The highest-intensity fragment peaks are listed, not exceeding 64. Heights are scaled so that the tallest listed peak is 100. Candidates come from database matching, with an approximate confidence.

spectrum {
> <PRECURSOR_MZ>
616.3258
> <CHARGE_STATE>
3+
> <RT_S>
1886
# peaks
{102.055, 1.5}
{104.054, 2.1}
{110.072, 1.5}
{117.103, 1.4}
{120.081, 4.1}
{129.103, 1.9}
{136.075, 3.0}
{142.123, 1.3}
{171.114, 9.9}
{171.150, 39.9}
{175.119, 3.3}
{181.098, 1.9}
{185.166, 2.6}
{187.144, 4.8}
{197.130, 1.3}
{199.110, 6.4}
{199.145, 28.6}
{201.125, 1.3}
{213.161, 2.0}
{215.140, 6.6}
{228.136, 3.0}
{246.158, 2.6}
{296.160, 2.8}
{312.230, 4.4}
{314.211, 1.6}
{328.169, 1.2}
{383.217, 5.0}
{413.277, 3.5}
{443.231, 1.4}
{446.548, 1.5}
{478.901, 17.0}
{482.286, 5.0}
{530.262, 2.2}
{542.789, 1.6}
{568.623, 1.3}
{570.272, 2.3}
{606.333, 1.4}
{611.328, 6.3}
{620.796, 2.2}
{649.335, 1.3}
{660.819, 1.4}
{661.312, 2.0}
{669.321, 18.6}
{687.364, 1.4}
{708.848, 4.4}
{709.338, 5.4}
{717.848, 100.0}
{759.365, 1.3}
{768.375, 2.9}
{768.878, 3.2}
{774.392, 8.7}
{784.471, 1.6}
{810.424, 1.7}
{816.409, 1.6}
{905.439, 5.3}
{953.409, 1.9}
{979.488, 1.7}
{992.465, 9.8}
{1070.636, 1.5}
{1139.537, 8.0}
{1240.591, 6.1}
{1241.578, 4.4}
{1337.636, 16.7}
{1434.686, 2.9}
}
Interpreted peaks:
- y1, 175.119
- y2, 246.158
- y3, 383.217
- y4, 482.286
- y5, 611.328
- y6, 774.392
- y7, 905.439
- y8, 992.465
- y9, 1139.537
- y9 2+, 570.272
- y10, 1240.591
- y10 2+, 620.796
- y11, 1337.636
- y11 2+, 669.321
- y12, 1434.686
- y12 2+, 717.848
- y13 2+, 768.375
- b2, 199.145
- b3, 312.230
- b4, 413.277
- y12-H2O 2+, 708.848
- y12-NH3 2+, 709.338
- y13-H2O 2+, 759.365
- y14-NH3 2+, 816.409
- a2, 171.150
- internal TP-CO, 171.114
- internal TP-H2O, 181.098
- internal VI-CO, 185.166
- internal IT-CO, 187.144
- internal IT-H2O, 197.130
- internal TP, 199.110
- internal VI, 213.161
- internal IT, 215.140
- internal TPP, 296.160
- internal VIT, 314.211
- internal PPTF, 443.231
- internal PPTFS, 530.262
- Imm-E, 102.055
- Imm-M, 104.054
- Imm-H, 110.072
- Imm-F, 120.081
- Imm-Y, 136.075
- y13 2+ M+1, 768.878
Top candidate: VVITPPTFSMYEVHAR
How sure: 99%
Chemical formula: C85H131N21O23S; Monoisotopic mass: 1845.9447 Da; Matched intensity: 87%; Backbone bonds with an ion: 14 of 15; Protein match: Histidinol-phosphate aminotransferase (hisC, A0A1M6IUU5)

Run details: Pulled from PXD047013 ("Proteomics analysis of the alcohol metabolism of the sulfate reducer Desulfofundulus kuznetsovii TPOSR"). The biological source of the sample is Desulfofundulus sp. TPOSR. Experimental condition: strain: TPOSR (DSM 110707); genome: GCF_011393055.1; material: cells; treatment: lactate (20 mM) as electron donor; time: mid-exponential phase. Proteolytic enzyme: trypsin. Setup: Orbitrap Exploris 480, HCD.